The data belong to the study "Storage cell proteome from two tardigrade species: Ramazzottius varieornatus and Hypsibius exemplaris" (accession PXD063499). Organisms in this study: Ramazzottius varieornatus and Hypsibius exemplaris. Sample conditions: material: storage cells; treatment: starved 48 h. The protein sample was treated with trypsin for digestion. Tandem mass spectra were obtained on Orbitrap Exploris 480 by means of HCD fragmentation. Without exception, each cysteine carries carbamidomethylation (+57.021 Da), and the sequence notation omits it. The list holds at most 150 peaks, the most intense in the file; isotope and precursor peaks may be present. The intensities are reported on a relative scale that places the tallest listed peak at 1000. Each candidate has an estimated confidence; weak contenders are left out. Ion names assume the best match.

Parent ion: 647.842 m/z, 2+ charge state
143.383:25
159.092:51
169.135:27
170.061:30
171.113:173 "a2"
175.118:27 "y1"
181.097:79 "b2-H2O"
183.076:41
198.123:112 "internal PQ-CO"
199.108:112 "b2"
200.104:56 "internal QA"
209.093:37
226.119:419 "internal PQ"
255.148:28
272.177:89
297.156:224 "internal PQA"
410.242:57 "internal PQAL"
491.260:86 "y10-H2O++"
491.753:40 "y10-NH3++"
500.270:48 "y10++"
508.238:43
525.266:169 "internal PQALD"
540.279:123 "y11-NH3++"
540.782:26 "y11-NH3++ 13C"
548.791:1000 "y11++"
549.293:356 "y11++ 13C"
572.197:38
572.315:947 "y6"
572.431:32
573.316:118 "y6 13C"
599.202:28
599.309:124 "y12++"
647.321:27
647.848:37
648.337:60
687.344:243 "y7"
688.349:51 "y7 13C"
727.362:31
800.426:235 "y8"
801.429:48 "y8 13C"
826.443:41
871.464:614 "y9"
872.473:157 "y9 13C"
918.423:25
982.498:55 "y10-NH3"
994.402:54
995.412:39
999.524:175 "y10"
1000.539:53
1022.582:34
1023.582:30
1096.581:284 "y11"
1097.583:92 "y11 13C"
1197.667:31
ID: PTPQALDPSAAAR
Probability correct: 99%
Modified residues: none; Calculated monoisotopic mass: 1293.6677 Da; Intensity explained: 87%; Cleavages seen: 8 of 12; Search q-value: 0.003; From protein: Peptidase metallopeptidase domain-containing protein (RvY_16361-1, A0A1D1VY69); Position in protein: 321-333; Organism: Ramazzottius varieornatus; Order taken from the database: P8-A12